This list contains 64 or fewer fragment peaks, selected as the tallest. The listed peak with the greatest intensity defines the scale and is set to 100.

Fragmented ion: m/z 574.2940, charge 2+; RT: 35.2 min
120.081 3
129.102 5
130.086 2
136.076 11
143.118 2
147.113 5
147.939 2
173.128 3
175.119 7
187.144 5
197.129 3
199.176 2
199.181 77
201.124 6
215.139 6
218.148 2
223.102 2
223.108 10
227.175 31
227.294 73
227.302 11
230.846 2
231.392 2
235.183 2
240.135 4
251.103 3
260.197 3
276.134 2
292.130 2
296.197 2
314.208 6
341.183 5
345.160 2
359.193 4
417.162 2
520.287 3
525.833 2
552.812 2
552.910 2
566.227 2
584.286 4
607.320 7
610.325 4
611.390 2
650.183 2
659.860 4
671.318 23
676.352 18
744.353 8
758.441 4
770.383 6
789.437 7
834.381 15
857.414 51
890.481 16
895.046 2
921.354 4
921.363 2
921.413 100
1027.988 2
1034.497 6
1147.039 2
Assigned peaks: 175.12 y1; 584.29 y4; 671.32 y5; 834.38 y6; 921.41 y7; 1034.50 y8; 227.18 b2; 314.21 b3; 520.29 y4-CH4SO; 607.32 y5-CH4SO; 770.38 y6-CH4SO; 857.41 y7-CH4SO; 296.20 b3-H2O; 199.18 a2; 173.13 internal IS-CO; 201.12 internal IS; 223.11 internal SY-CO; 251.10 internal SY; 136.08 imm(Y)
First choice: LISYSYM(+15.99)VR 0.99
Mods: oxidation on M7
Molecular formula: C52H82N12O15S
Intensity explained: 61%
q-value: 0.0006
Protein: Epoxide hydrolase 1 (EPHX1, P07099)
Location: 420-428
Order taken from the database: Y6-V8

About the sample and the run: Sample from Homo sapiens. enzyme=trypsin. Instrument = Orbitrap Exploris 480; fragmentation = HCD.